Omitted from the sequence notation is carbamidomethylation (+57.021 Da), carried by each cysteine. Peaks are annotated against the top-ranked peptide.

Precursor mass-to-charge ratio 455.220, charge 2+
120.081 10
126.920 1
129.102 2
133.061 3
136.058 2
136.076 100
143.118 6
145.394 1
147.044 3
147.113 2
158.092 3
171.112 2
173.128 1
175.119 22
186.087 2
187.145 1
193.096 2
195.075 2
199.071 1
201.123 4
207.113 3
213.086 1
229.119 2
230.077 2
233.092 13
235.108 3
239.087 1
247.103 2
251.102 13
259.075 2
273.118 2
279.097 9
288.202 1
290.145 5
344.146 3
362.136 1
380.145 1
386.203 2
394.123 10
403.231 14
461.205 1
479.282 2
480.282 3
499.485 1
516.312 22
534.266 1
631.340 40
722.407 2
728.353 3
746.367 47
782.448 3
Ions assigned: {"imm Y": 136.076, "y6": 746.367, "y5": 631.340, "y1": 175.119, "y3": 403.231, "a2": 251.102, "b2": 279.097, "int. DL-CO": 201.123, "y6-H2O": 728.353, "int. DLD": 344.146, "y1-NH3": 158.092, "int. DL": 229.119, "y3-NH3": 386.203, "y2": 288.202}
Likeliest peptide: YDLDDLR (70%); alternatively YDDLDLR (30%)
Two adjacent residues could be the other way round.
Neutral mass: 908.425 Da

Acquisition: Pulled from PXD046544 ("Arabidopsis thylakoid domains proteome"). organism=Arabidopsis thaliana. Conditions of this sample: strain: Col-0; genotype: wild type; material: thylakoid stroma lamellae fraction. The proteins had been digested by trypsin. Acquisition details: instrument Q Exactive, fragmentation HCD.